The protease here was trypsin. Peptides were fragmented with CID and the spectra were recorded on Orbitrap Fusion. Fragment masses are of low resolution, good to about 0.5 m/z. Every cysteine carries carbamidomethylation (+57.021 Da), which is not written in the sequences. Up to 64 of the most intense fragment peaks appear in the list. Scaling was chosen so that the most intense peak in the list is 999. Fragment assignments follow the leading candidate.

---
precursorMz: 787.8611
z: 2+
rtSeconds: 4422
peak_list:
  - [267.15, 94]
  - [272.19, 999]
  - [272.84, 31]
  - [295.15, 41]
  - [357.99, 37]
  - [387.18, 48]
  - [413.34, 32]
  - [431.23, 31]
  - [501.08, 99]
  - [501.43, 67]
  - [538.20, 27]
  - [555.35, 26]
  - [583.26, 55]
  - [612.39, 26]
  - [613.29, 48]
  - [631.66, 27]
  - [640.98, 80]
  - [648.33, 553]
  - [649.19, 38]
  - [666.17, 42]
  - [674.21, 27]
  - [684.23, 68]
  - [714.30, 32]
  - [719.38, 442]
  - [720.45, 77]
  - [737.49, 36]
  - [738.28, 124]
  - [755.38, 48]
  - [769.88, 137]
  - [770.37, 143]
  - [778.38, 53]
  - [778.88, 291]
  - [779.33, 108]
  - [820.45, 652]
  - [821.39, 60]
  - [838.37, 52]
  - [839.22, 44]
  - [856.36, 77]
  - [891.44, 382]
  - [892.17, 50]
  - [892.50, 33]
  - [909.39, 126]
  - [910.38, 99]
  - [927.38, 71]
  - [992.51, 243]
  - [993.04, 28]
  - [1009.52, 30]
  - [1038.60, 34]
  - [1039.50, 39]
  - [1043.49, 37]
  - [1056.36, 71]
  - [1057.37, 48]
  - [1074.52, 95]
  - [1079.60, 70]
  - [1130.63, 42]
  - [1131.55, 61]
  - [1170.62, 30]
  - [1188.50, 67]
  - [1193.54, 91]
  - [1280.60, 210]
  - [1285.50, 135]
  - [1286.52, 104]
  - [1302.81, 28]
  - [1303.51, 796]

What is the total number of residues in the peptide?
Residues: 14.

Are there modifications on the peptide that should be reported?
No.

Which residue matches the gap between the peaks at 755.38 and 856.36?
They sit 100.98 apart, and that matches threonine (T) (residue mass 101.05).

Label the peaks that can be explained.
272.19 = y_2 +PR, 387.18 = y_3 +D, 501.08 = y_4 +N, 648.33 = y_5 +F, 719.38 = y_6 +A, 820.45 = y_7 +T, 891.44 = y_8 +A, 992.51 = y_9 +T, 1079.60 = y_10 +S, 1193.54 = y_11 +N, 1280.60 = y_12 +S, 640.98 = y_12^2+, 714.30 = y_13^2+ +F, 295.15 = b_2 +FF, 583.26 = b_5 +SNS, 684.23 = b_6 +T, 755.38 = b_7 +A, 856.36 = b_8 +T, 927.38 = b_9 +A, 1074.52 = b_10 +F, 1188.50 = b_11 +N, 1303.51 = b_12 +D, 738.28 = b_7-NH3, 838.37 = b_8-H2O, 909.39 = b_9-H2O, 1170.62 = b_11-H2O, 1285.50 = b_12-H2O, 267.15 = a_2, 555.35 = a_5, 778.88 = p-H2O^2+, 649.19 = y_5 isotope, 720.45 = y_6 isotope, 821.39 = y_7 isotope

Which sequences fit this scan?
{"FFSNSTATAFNDPR": "almost certain"}

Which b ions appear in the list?
b2, b5, b6, b7, b8, b9, b10, b11 and b12.

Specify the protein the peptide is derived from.
PABS domain-containing protein (AB1Y20_012565, A0AB34IJR8), residues 122 to 135.